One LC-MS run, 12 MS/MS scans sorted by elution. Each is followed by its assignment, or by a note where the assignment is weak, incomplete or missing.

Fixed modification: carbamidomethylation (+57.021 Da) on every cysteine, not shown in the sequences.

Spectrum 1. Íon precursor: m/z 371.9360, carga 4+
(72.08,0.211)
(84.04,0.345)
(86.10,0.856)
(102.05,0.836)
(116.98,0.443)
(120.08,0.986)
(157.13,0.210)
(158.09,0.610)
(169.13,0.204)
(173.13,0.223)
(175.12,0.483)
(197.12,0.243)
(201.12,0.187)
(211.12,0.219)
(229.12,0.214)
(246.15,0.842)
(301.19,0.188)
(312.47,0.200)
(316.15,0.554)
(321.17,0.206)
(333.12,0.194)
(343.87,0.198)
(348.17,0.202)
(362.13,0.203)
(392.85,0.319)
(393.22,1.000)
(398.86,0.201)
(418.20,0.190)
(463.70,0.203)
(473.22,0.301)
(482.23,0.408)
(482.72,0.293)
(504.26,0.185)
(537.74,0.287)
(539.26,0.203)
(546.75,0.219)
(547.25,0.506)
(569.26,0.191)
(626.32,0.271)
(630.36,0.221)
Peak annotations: none
Possible identities: no peptide assigned

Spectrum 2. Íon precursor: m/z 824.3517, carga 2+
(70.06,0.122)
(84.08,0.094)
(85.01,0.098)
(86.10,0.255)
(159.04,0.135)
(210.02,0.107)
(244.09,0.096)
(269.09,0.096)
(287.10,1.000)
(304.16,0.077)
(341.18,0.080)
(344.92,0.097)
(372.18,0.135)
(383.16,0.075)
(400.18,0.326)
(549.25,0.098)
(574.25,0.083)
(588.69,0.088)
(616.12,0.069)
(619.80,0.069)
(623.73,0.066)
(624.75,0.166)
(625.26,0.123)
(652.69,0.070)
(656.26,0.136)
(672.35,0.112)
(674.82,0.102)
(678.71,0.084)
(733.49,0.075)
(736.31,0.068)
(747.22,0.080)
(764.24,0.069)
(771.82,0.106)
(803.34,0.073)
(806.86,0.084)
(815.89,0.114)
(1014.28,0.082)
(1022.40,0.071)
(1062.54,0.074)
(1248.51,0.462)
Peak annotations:
ion	m/z
y8	1022.40
y10 +PE	1248.51
y10++	624.75
b1 +[Carbamyl]-D	159.04
b2 +Q	287.10
b3 +L	400.18
y12-H2O++	736.31
b2-H2O	269.09
b3-NH3	383.16
int(EN)	244.09
immonium P	70.06
immonium L/I	86.10
Possible identities:
1. [Carbamyl]-DQLPESESDENWR [uncertain]

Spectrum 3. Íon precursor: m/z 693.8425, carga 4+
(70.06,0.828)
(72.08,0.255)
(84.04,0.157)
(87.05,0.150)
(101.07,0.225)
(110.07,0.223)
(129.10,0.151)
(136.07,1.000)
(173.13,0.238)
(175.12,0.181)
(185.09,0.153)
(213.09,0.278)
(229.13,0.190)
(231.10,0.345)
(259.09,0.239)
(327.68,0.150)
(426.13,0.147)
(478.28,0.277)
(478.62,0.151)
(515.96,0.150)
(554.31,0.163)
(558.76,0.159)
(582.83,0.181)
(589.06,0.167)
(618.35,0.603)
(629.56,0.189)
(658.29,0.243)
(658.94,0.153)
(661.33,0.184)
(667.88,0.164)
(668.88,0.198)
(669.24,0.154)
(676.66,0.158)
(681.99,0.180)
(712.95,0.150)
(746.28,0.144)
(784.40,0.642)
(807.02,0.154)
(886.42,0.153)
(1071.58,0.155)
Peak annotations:
ion	m/z
y12++	582.83
y13++ +A	618.35
y14++ +V	667.88
y16+++ +NP	515.96
b2 +EE	259.09
a2	231.10
immonium P	70.06
immonium V	72.08
immonium N	87.05
immonium Q	101.07
immonium H	110.07
immonium Y	136.07
Possible identities:
1. EEYPDIEVTENPVAGGAGQNLHAVIK and a sodium ion in place of a proton (+21.982 Da), position not fixed by the fragments [uncertain]

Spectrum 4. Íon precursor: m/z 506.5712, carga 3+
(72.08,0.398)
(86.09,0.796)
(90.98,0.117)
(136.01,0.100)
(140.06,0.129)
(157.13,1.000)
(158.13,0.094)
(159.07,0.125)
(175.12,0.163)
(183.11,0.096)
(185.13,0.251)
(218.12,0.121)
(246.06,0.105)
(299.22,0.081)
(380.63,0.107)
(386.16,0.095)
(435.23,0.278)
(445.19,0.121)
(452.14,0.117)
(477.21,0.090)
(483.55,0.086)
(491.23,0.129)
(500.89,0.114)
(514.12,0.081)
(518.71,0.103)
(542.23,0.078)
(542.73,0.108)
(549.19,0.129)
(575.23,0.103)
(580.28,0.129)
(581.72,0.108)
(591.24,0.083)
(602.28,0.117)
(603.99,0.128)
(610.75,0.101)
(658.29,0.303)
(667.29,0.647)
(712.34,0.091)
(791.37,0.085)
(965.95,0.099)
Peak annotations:
ion	m/z
y1 +R	175.12
y3 +PY	435.23
y9++	575.23
y10++ +A	610.75
y11++ +L	667.29
b2 +AL	185.13
y11-H2O++	658.29
a2	157.13
p-NH3+++	500.89
immonium V	72.08
immonium L/I	86.09
Possible identities:
1. ALLADDAVFEPYR with a calcium ion in place of two protons (+37.947 Da); the site is not settled [outside chance]

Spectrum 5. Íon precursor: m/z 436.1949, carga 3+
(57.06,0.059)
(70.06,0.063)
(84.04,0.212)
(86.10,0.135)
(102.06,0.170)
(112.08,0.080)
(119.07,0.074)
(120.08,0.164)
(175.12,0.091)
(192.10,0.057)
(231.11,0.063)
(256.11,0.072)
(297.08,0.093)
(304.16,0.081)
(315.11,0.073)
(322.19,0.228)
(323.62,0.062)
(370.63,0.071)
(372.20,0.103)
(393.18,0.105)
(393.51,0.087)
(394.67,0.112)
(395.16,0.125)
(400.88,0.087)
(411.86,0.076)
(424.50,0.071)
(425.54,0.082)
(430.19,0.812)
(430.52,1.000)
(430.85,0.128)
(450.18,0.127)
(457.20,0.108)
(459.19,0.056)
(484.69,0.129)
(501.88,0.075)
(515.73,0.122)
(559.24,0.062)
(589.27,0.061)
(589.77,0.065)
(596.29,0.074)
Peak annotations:
ion	m/z
y1 +R	175.12
y2 +F	322.19
y7++	459.19
y8++ +L	515.73
y9++ +F	589.27
y9+++	393.18
y7-H2O++	450.18
b3-H2O	372.20
a1	102.06
p-H2O+++	430.19
p-NH3+++	430.52
immonium L/I	86.10
immonium F	120.08
y9++ isotope	589.77
Possible identities:
1. EFLEAEIDFR with a calcium ion in place of two protons (+37.947 Da); the site is not settled [probable]
Organism: Haloferax mediterranei

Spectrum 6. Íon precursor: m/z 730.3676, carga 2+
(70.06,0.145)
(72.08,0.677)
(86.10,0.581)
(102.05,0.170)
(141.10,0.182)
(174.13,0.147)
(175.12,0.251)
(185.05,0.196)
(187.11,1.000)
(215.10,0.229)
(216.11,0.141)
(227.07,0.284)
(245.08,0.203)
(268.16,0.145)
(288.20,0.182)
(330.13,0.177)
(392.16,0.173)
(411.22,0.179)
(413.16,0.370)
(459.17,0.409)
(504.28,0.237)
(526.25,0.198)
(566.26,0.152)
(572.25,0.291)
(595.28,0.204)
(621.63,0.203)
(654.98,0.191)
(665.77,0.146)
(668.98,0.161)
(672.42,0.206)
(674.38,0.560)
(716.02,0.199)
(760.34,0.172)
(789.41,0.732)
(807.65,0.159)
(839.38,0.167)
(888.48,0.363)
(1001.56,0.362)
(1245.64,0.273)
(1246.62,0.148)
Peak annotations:
ion	m/z
y1 +R	175.12
y2 +L	288.20
y4 +DT	504.28
y6 +GI	674.38
y7 +D	789.41
y8 +V	888.48
y9 +L	1001.56
y11 +S[Formyl]E	1245.64
b3 +DVS[Formyl]	330.13
b4 +E	459.17
b5 +L	572.25
a2	187.11
immonium V	72.08
immonium L/I	86.10
immonium E	102.05
Possible identities:
1. DVS[Formyl]ELVDGIDTLR [probable]
2. [Formyl]-DVSELVDGIDTLR [outside chance]
The peaks do not settle the modification site.
Modifications: formylation on S3
Molecular formula: C61H102N16O25
Organism: Haloferax mediterranei

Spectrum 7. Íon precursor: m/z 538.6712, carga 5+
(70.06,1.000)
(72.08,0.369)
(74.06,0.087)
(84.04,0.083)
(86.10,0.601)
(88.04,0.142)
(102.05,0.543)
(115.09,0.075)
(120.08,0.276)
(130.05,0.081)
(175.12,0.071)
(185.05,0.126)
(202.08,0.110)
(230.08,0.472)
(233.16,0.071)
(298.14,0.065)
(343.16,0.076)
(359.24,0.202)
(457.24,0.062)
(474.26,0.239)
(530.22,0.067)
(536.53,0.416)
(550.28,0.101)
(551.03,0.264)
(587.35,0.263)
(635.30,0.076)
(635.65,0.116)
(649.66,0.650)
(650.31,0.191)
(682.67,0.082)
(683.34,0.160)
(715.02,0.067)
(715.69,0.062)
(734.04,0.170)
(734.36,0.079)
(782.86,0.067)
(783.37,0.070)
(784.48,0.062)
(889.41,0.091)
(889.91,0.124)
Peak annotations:
ion	m/z
y1 +R	175.12
y3 +AI	359.24
y4 +D	474.26
y5 +L	587.35
y17+++	649.66
y18+++ +V	682.67
y19+++ +P	715.02
y20+++ +G	734.04
b2 +DN	230.08
b3 +L	343.16
b16++	889.41
y4-NH3	457.24
b5-NH3	530.22
b8-NH3	783.37
b13-NH3++	683.34
a2	202.08
immonium P	70.06
immonium V	72.08
immonium T	74.06
immonium E-H2O	84.04
immonium L/I	86.10
immonium E	102.05
immonium F	120.08
b16++ isotope	889.91
Possible identities:
1. DNLFGPVGDRPITVEEEPVLDAIR plus a calcium ion in place of two protons (+37.947 Da), site not determined [uncertain]

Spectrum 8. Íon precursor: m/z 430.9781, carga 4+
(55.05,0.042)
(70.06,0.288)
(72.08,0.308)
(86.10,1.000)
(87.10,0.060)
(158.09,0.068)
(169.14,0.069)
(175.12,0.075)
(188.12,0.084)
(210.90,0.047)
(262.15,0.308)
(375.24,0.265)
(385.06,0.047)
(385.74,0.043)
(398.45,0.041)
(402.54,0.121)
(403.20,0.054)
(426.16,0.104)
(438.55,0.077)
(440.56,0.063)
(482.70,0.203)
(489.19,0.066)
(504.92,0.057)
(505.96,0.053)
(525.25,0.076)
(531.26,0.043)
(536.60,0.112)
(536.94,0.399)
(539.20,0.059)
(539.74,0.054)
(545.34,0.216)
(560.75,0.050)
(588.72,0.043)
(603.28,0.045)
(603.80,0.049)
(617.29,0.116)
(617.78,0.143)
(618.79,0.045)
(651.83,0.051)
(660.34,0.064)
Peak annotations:
ion	m/z
y1 +R	175.12
y2 +S	262.15
y3 +I	375.24
y3++	188.12
y5 +GL	545.34
immonium P	70.06
immonium V	72.08
immonium L/I	86.10
Possible identities:
1. LPVVDETGDLVGLISR plus a calcium ion in place of two protons (+37.947 Da), site not determined [uncertain]

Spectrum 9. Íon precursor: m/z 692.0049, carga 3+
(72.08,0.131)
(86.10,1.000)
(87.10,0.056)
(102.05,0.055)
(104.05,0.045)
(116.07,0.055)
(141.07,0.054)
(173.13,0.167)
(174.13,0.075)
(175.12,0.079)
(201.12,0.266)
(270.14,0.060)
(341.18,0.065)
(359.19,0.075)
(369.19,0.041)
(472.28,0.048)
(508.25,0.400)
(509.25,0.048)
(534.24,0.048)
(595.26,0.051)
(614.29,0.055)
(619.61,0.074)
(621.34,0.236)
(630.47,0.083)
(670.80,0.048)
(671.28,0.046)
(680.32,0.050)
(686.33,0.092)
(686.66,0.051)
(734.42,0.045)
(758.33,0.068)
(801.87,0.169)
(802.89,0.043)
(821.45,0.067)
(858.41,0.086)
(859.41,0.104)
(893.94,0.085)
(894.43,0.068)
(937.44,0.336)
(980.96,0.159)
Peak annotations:
ion	m/z
y1 +R	175.12
y4 +GFE	508.25
y5 +I	621.34
y6 +L	734.42
y7 +S	821.45
y14++	801.87
y15++ +L	858.41
y16++ +A	893.94
y17++ +S	937.44
y18++ +S	980.96
b2 +LS	201.12
b4 +SA	359.19
b5 +L	472.28
b3-H2O	270.14
b4-H2O	341.18
a2	173.13
p-NH3+++	686.33
immonium L/I	86.10
immonium E	102.05
immonium L/I isotope	87.10
Possible identities:
1. LSSALSDLEEADSLIGFER, carrying a sodium ion in place of a proton (+21.982 Da) at an undetermined site [probable]
Organism: Haloferax mediterranei

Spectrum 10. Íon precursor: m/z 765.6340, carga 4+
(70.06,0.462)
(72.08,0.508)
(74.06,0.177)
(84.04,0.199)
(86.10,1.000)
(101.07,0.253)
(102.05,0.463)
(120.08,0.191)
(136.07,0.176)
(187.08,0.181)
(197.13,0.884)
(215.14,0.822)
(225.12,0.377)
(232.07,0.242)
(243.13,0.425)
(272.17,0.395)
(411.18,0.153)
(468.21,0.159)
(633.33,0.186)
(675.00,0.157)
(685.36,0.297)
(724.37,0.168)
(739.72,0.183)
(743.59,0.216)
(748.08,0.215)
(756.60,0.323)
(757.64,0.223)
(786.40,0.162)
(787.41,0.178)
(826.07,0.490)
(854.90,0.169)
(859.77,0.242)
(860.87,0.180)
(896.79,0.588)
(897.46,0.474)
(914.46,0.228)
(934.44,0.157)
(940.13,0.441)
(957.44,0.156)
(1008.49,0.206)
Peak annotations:
ion	m/z
y2 +PR	272.17
y6	685.36
y7 +T	786.40
y8 +Q	914.46
b2 +EL	243.13
b2-H2O	225.12
b4-H2O	411.18
b5-H2O	468.21
a1	102.05
a2	215.14
immonium P	70.06
immonium V	72.08
immonium T	74.06
immonium E-H2O	84.04
immonium L/I	86.10
immonium Q	101.07
Possible identities:
1. ELEGGVEELTEVDLPAVLTIQTGINEPR, carrying a calcium ion in place of two protons (+37.947 Da) at an undetermined site [uncertain]

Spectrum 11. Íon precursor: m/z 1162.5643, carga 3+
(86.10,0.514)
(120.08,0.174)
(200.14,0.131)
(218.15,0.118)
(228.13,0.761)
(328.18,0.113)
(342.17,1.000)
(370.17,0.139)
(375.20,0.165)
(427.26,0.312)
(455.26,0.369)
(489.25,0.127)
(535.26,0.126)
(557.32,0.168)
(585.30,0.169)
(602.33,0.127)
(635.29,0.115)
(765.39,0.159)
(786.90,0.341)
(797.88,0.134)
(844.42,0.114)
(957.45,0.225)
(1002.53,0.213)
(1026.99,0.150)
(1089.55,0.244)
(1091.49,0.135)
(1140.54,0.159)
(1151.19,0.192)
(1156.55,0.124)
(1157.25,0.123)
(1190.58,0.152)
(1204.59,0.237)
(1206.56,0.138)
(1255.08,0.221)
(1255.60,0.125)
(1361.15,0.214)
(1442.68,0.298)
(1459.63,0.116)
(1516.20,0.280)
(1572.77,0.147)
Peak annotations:
ion	m/z
y2 +AK	218.15
y5 +DAM	535.26
y10	1002.53
y11 +S	1089.55
y12 +D	1204.59
y16	1572.77
y16++	786.90
y17++ +D	844.42
y23++	1140.54
y27++	1361.15
y28++ +Y	1442.68
y29++ +F	1516.20
b2 +LN	228.13
b3 +N	342.17
b4 +L	455.26
b5 +F	602.33
b6 +Y	765.39
b5-NH3	585.30
a2	200.14
a4	427.26
p-H2O+++	1156.55
immonium L/I	86.10
Possible identities:
1. LNNLFYNVEVVEDAGVDPASIDSPSALVDAMAK, carrying a sodium ion in place of a proton (+21.982 Da) at an undetermined site [uncertain]

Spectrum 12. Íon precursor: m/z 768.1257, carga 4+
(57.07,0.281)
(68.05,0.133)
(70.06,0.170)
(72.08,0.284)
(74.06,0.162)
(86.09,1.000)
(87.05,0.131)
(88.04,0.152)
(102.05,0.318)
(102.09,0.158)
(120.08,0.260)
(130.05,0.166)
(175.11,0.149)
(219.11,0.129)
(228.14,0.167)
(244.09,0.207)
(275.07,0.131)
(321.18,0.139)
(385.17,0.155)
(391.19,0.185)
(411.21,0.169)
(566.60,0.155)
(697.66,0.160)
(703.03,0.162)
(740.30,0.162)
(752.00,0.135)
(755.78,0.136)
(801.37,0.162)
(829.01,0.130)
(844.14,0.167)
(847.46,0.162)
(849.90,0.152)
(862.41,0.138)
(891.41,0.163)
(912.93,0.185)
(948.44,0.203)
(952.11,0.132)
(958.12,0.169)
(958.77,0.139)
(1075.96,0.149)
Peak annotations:
ion	m/z
y3 +SER	391.19
y9	891.41
y18++	912.93
y19++ +A	948.44
b2 +NE	244.09
a1	87.05
immonium V	72.08
immonium T	74.06
immonium L/I	86.09
immonium D	88.04
immonium E	102.05
immonium F	120.08
Possible identities:
1. NELNVVADAFTAGAVELIEEAGGSADLSER with a sodium ion in place of a proton (+21.982 Da) (unlocalised) [uncertain]

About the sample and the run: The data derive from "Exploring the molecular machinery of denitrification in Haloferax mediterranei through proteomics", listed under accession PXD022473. Sample source (organism): Haloferax mediterranei ATCC 33500. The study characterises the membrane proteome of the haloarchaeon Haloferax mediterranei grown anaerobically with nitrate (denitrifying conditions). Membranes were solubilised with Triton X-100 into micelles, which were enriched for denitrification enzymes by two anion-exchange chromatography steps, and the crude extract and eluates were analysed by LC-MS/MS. Recorded for this sample: strain: R-4 (ATCC 33500); material: membrane fraction (detergent micelles); genotype: wild type; treatment: anaerobic with 50 mM nitrate (denitrifying); time: 6 days anaerobic incubation; medium: 20% salt water with 0.5% yeast extract; extract: Triton X-100 solubilised membrane proteins; method: reversed-phase peptide LC, positive ESI QTOF, Auto MS/MS. Digested with trypsin. These are CID spectra.